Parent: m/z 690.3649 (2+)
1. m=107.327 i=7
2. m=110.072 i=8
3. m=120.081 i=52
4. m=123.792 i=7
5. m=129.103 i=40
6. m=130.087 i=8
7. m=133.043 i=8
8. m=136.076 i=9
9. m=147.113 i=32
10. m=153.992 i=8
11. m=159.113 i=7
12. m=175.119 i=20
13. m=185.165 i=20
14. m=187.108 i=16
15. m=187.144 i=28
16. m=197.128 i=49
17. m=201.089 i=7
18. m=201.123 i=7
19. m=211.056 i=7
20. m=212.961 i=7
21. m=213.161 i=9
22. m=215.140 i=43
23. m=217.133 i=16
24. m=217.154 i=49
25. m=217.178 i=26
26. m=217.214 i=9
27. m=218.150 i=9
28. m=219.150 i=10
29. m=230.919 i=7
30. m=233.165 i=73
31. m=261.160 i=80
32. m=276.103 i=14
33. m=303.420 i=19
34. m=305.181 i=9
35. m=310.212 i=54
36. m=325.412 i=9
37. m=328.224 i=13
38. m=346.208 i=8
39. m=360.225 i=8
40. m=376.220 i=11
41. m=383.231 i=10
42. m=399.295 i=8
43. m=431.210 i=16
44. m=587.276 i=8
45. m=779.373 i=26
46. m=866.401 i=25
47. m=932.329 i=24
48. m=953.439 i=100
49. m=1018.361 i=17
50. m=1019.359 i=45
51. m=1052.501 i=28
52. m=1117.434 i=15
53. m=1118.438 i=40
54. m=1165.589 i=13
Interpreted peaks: y1+ at 147.113, y2+ at 218.150, y4+ at 346.208, y9+ at 779.373, y10+ at 866.401, y11+ at 953.439, y12+ at 1052.501, y13+ at 1165.589, b2+ at 215.140, b3+ at 328.224, y1-H2O+ at 129.103, y1-NH3+ at 130.087, y2-NH3+ at 201.123, b2-H2O+ at 197.128, b3-H2O+ at 310.212, a2+ at 187.144
Peptide matches:
1. ITLVSSGSGTMGAAK: 0.99
Modified residues: none; Error: +1.9 ppm; Matched intensity: 40%; Protein match: Flotillin-1 (FLOT1, O75955); Residues: 378-392; Organism: Homo sapiens; Precursor neutral mass: 1378.715 Da

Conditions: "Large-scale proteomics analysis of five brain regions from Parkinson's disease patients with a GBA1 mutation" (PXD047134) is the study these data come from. Derived from Homo sapiens. Conditions of this sample: material: brain tissue; clinical group: idiopathic Parkinson's disease. Proteins were digested with trypsin. The mass spectrometer used was Q Exactive HF, with HCD as the fragmentation method.